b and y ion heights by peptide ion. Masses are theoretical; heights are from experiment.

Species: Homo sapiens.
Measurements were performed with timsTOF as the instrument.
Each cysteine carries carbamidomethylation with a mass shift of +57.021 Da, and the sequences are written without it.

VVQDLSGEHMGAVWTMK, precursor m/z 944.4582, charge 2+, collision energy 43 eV
[
278.15 [100] "y2"
327.20 [85] "b3"
379.20 [98] "y3"
442.23 [52] "b4"
565.28 [84] "y4"
664.35 [64] "y5"
735.39 [61] "y6"
792.41 [70] "y7"
1153.53 [55] "b11"
1323.64 [62] "b13"
]

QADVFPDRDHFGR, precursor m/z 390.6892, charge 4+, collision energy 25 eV
[
379.21 [68] "y3"
394.20 [21] "y6^2"
451.71 [43] "y7^2"
500.24 [96] "y8^2"
516.27 [63] "y4"
573.78 [65] "y9^2"
631.29 [31] "y5"
664.80 [12] "b11^2"
680.82 [100] "y11^2"
693.32 [57] "b12^2"
]

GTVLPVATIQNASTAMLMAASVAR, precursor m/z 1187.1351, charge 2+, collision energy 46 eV
[
258.14 [24] "b3"
345.22 [100] "y3"
371.23 [31] "b4"
432.26 [35] "y4"
503.29 [58] "y5"
567.35 [33] "b6"
574.33 [29] "y6"
638.39 [32] "b7"
705.37 [27] "y7"
739.43 [58] "b8"
852.52 [42] "b9"
949.50 [24] "y9"
1020.53 [21] "y10"
1165.66 [34] "b12"
1208.61 [17] "y12"
1279.65 [39] "y13"
1393.69 [21] "y14"
1521.75 [14] "y15"
]

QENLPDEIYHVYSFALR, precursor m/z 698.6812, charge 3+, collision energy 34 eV
[
258.11 [33] "b2"
288.20 [11] "y2"
372.15 [9] "b3"
485.24 [10] "b4"
496.77 [14] "y8^2"
506.31 [8] "y4"
578.30 [17] "y9^2"
582.29 [7] "b5"
593.34 [19] "y5"
620.29 [5] "b10^2"
634.84 [19] "y10^2"
699.36 [19] "y11^2"
756.40 [21] "y6"
756.88 [9] "y12^2"
805.40 [100] "y13^2"
826.36 [10] "b7"
855.47 [15] "y7"
861.95 [14] "y14^2"
868.40 [9] "b14^2"
918.97 [10] "y15^2"
939.44 [9] "b8"
983.49 [11] "y16^2"
992.53 [17] "y8"
1155.59 [15] "y9"
]

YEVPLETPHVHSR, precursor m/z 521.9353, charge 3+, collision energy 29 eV
[
262.15 [64] "y2"
293.11 [69] "b2"
318.17 [47] "y5^2"
366.70 [34] "y6^2"
392.18 [25] "b3"
399.21 [14] "y3"
417.22 [57] "y7^2"
481.74 [50] "y8^2"
498.28 [20] "y4"
538.29 [33] "y9^2"
586.81 [100] "y10^2"
602.32 [35] "b5"
635.34 [13] "y5"
636.35 [55] "y11^2"
700.87 [67] "y12^2"
732.39 [92] "y6"
832.41 [16] "b7"
833.44 [22] "y7"
929.46 [31] "b8"
962.48 [81] "y8"
1075.56 [36] "y9"
1172.62 [31] "y10"
]

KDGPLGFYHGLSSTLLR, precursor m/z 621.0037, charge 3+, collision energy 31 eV
[
401.29 [39] "y3"
492.29 [100] "y9^2"
502.33 [15] "y4"
508.25 [16] "b9^2"
511.29 [24] "b5"
536.76 [30] "b10^2"
568.31 [23] "b6"
573.82 [63] "y10^2"
589.37 [20] "y5"
676.40 [32] "y6"
715.38 [13] "b7"
732.40 [22] "y13^2"
780.93 [44] "y14^2"
787.40 [30] "b15^2"
789.48 [22] "y7"
809.44 [26] "y15^2"
846.50 [42] "y8"
866.95 [33] "y16^2"
878.44 [43] "b8"
983.56 [19] "y9"
1146.63 [13] "y10"
1293.69 [25] "y11"
]

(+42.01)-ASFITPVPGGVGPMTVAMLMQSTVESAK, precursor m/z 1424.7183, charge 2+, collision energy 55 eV
[
305.18 [88] "y3"
434.22 [76] "y4"
461.24 [55] "b4"
562.29 [100] "b5"
659.34 [28] "b6"
721.37 [61] "y7"
758.41 [87] "b7"
849.43 [46] "y8"
912.48 [36] "b9"
969.50 [38] "b10"
980.47 [89] "y9"
1068.57 [74] "b11"
1093.56 [33] "y10"
1295.63 [43] "y12"
]

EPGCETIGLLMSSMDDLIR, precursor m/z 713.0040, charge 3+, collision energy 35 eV
[
288.20 [70] "y2"
401.29 [31] "y3"
425.21 [36] "y7^2"
516.31 [34] "y4"
590.79 [32] "y10^2"
631.34 [45] "y5"
674.24 [27] "b6"
762.38 [17] "y6"
787.33 [28] "b7"
844.35 [36] "b8"
849.41 [40] "y7"
936.45 [31] "y8"
957.43 [37] "b9"
1067.49 [100] "y9"
1070.52 [26] "b10"
1180.57 [21] "y10"
1288.59 [21] "b12"
]

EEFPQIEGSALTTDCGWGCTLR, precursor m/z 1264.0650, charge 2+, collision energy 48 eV
[
389.25 [100] "y3"
549.28 [53] "y4"
606.30 [31] "y5"
744.36 [50] "b6"
849.40 [40] "y7"
930.42 [36] "b8"
1009.43 [32] "y8"
1088.49 [27] "b10"
1201.57 [39] "b11"
1439.64 [42] "y12"
]